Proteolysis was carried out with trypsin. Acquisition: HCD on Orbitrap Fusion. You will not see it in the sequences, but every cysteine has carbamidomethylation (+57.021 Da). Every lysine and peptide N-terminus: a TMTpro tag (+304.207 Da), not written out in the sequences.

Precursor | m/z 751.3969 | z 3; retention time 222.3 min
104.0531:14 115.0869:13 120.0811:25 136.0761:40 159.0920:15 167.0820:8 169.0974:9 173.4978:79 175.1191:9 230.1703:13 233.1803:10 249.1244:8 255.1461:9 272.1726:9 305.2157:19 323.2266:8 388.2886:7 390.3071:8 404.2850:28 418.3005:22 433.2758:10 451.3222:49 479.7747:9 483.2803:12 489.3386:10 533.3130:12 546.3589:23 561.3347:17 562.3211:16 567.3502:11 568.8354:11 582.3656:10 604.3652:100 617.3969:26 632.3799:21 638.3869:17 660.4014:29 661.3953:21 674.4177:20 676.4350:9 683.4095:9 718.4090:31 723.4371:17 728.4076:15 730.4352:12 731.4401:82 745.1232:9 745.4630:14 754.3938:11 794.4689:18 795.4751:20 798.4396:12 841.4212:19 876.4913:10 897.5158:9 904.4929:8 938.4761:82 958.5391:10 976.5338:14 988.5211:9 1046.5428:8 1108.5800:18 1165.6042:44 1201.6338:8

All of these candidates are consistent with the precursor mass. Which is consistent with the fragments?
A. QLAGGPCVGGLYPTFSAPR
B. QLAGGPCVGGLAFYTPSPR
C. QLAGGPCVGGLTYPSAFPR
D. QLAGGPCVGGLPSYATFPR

The answer is D.

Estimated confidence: 99%
Peak assignments: 120.0811 is imm. F | 136.0761 is imm. Y | 175.1191 is y1 | 255.1461 is y2-NH3 | 272.1726 is y2 | 305.2157 is whole tag | 433.2758 is b1 | 546.3589 is b2 | 617.3969 is b3 | 674.4177 is b4 | 731.4401 is b5 | 754.3938 is y6 | 841.4212 is y7 | 938.4761 is y8 | 988.5211 is b7 | 1108.5800 is y10 | 1165.6042 is y11 | 1201.6338 is b10